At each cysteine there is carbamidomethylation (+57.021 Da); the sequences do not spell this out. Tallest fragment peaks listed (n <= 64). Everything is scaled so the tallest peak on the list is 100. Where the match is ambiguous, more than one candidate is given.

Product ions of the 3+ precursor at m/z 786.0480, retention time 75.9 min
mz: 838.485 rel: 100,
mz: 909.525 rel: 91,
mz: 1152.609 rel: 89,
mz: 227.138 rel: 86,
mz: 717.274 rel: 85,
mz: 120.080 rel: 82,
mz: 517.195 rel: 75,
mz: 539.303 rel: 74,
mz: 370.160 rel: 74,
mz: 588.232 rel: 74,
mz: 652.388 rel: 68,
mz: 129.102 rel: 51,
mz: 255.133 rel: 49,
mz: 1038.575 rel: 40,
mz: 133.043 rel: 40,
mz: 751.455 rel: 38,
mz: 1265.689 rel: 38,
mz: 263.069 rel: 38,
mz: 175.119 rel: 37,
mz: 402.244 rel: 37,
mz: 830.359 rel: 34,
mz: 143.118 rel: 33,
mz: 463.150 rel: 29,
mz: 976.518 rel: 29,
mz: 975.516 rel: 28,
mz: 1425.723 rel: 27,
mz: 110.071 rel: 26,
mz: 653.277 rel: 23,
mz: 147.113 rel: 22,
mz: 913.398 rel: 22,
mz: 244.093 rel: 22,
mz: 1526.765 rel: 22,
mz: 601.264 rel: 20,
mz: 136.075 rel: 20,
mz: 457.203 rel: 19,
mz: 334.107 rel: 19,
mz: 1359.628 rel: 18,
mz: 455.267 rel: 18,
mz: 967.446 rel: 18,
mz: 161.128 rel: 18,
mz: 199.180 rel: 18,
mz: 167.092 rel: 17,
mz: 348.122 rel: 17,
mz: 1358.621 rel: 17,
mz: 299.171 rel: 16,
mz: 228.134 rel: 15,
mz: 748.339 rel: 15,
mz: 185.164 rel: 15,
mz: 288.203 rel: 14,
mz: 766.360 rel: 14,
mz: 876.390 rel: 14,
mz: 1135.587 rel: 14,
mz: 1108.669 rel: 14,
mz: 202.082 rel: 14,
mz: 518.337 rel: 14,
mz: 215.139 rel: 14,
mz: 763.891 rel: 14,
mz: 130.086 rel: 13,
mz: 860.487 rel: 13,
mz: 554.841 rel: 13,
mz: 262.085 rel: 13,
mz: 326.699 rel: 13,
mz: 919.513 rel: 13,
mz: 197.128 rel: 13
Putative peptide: [Acetyl]-VEDMAELTCLNEASVLHNLR
How sure: confident
Modified residues: acetylation on the N-terminus | Chemical formula: C98H162N28O35S2 | Backbone bonds with an ion: 16 of 19 | Protein: Myosin-11 (MYH11, P35749) | Residues: 87-106 | Observed mass: 2355.122 Da
Interpreted peaks: {"y7": 838.49, "y8": 909.53, "y10": 1152.61, "b6": 717.27, "b4": 517.20, "y4": 539.30, "b5": 588.23, "y5": 652.39, "y9": 1038.58, "imm C(cam)": 133.04, "y6": 751.46, "y11": 1265.69, "y1": 175.12, "y3": 402.24, "b7": 830.36, "y12": 1425.72, "imm H": 110.07, "b8-H2O": 913.40, "internal NE": 244.09, "y13": 1526.77, "y8²⁺": 455.27, "internal LN": 228.13, "y2": 288.20, "y10-NH3": 1135.59, "internal LT": 215.14, "y13²⁺": 763.89, "internal TC": 262.09, "y5²⁺": 326.70, "internal LT-H2O": 197.13}

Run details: Taxon: Homo sapiens. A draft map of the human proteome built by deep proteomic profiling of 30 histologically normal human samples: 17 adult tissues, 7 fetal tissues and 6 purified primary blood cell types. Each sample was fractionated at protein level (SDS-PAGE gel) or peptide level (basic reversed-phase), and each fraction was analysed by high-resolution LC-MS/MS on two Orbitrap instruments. Experimental condition: clinical group: histologically normal; time: adult; material: urinary bladder; extract: SDS-PAGE gel protein fractionation; method: gel fractionation, LTQ Orbitrap Elite; fraction: 14. Digest: trypsin. These are HCD spectra.